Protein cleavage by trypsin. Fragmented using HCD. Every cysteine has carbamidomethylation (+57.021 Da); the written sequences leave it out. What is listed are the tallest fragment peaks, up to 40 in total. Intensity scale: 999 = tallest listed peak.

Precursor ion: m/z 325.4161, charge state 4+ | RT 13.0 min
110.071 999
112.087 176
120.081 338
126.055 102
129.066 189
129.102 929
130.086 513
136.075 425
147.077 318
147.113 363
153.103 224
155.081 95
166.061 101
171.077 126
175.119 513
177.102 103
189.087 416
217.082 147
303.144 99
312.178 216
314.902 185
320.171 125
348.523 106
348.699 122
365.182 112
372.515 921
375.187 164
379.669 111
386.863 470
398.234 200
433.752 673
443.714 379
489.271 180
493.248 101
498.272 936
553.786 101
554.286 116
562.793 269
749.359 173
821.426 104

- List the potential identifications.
  SSEEAVREVHR [high, 99%]

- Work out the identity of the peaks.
  175.119 is y1; 312.178 is y2; 348.699 is y5++; 398.234 is y6++; 433.752 is y7++; 498.272 is y8++; 562.793 is y9++; 489.271 is y8-H2O++; 553.786 is y9-H2O++; 554.286 is y9-NH3++; 147.077 is a2; 110.071 is Imm-H; 112.087 is Imm-R-NH3

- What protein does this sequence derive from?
  Tubulin polymerization-promoting protein (TPPP, O94811, Homo sapiens), residues 132 to 142 (other genes whose proteins hold it: 1).

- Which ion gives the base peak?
  The peak at m/z 110.071 is assigned to Imm-H, which represents the immonium ion of histidine.

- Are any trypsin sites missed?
  Uncut after R7; total 1.

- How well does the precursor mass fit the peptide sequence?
  The theoretical value, m/z 325.4166, yields a relative error of -1.7 ppm.